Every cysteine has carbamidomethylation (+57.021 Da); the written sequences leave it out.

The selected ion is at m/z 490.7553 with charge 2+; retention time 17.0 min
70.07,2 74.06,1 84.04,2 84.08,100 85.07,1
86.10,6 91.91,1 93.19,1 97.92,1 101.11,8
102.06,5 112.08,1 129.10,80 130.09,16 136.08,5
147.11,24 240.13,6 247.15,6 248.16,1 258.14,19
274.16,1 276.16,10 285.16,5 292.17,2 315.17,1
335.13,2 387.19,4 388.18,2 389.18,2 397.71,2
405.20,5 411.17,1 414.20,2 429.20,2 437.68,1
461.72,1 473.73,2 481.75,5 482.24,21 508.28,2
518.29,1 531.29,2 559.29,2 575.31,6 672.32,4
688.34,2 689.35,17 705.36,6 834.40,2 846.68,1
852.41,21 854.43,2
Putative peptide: KYNGLEEK [0.99]
Modified residues: none | Theoretical neutral mass: 979.4975 Da | Mass error: -1.4 ppm | Backbone bonds with an ion: 7 of 7 | From protein: AT-rich interactive domain-containing protein 4B (ARID4B, Q4LE39) | Location: 878-885 | Species: Homo sapiens | Measured neutral mass: 979.496 Da
Fragment matches: 147.11 = y1 | 276.16 = y2 | 405.20 = y3 | 518.29 = y4 | 575.31 = y5 | 689.35 = y6 | 852.41 = y7 | 292.17 = b2 | 705.36 = b6 | 834.40 = b7 | 129.10 = y1-H2O | 130.09 = y1-NH3 | 258.14 = y2-H2O | 387.19 = y3-H2O | 672.32 = y6-NH3 | 274.16 = b2-H2O | 389.18 = b3-NH3 | 559.29 = b5-NH3 | 101.11 = a1 | 481.75 = precursor-H2O 2+ | 482.24 = precursor-NH3 2+ | 285.16 = internal NGL | 335.13 = internal YNG | 414.20 = internal NGLE | 429.20 = internal GLEE | 84.04 = imm. E-H2O | 84.08 = imm. K-NH3 | 86.10 = imm. L/I | 102.06 = imm. E | 136.08 = imm. Y

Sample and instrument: The sample originates from Homo sapiens. The proteins underwent trypsin digestion. Fragmentation | HCD.